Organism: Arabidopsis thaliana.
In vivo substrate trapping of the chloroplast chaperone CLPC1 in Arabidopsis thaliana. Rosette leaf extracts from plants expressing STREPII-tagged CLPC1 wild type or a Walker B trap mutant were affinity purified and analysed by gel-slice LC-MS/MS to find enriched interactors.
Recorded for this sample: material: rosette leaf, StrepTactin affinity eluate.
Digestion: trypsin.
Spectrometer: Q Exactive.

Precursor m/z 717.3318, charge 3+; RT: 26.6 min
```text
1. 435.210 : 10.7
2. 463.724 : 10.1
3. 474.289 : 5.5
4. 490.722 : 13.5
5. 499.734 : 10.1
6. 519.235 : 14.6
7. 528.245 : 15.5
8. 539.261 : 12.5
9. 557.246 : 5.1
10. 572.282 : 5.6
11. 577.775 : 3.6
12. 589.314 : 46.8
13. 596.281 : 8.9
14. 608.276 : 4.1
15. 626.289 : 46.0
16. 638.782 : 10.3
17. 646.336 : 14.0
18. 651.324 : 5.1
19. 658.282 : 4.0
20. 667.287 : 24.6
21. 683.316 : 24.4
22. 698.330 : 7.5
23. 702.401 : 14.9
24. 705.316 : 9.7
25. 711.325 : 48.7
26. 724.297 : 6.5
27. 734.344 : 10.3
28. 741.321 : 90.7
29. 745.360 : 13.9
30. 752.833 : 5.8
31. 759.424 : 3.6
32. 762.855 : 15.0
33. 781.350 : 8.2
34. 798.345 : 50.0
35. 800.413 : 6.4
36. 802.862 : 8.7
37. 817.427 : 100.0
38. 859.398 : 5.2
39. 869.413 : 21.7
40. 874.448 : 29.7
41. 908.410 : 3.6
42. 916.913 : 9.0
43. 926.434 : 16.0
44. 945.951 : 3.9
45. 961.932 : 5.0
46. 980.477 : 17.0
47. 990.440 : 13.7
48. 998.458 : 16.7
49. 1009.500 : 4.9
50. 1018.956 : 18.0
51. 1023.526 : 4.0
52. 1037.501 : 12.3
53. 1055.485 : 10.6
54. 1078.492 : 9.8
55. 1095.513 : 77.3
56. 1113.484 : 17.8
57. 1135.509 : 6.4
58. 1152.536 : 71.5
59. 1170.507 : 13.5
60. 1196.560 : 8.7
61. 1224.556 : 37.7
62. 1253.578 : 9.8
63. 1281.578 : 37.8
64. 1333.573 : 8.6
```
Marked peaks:
463.724,y7^2
474.289,b4
519.235,y8-H2O^2
528.245,y8^2
539.261,y4
572.282,b5-NH3
589.314,b5
608.276,y5-H2O
626.289,y5
658.282,y10-H2O^2
667.287,y10^2
702.401,b6
711.325,parent-H2O^3
724.297,y6-NH3
741.321,y6
762.855,b12^2
781.350,y12^2
800.413,b7-NH3
817.427,b7
908.410,y7-H2O
926.434,y7
980.477,b8
1055.485,y8
1078.492,b9-NH3
1095.513,b9
1170.507,y9
1196.560,a10
1224.556,b10
1333.573,y10
Candidate: RIGFDLDYDEK[+57.0215]DSSYNR, 45% / RIGFDLDYD[+57.0215]EKDSSYNR, 15% / RIGFDLDYDE[+57.0215]KDSSYNR, 5%
The site of the modification is ambiguous.
Observed mass: 2148.974 Da